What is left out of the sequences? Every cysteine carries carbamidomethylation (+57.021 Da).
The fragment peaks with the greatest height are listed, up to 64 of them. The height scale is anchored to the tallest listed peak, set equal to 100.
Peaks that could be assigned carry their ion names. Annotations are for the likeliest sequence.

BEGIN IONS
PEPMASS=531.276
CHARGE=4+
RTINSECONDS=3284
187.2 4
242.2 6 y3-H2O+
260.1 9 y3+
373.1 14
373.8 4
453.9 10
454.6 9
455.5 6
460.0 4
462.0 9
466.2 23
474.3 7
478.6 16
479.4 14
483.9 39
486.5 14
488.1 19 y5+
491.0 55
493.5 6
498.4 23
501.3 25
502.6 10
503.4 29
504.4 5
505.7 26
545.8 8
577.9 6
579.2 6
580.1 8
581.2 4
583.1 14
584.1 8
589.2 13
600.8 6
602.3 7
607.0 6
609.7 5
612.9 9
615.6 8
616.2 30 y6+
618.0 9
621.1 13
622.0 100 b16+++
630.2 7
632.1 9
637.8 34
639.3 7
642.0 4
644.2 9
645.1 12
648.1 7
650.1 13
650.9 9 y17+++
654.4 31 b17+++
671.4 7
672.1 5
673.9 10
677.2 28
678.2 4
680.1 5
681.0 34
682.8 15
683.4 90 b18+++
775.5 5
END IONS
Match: DGQKPFLKKDSDFKEVPSG
Estimated probability: 0.98
PTMs: none; Formula: C95H148N24O31; Explained intensity: 30%; Bonds covered: 6 of 18; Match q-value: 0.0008; Precursor neutral mass: 2121.075 Da; Order not shown by the fragments: D1-G2, Q3-F13, E15-V16

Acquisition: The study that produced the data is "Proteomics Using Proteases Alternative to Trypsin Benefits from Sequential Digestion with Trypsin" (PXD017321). Sample: Schizosaccharomyces pombe OY26. Experimental condition: strain: oy26; material: whole cell lysate; extract: in-gel digest with AspN. The protease here was Asp-N. MS instrument: LTQ Orbitrap Elite | fragmentation: CID. Low-resolution MS/MS; allow 0.5 m/z on fragment masses.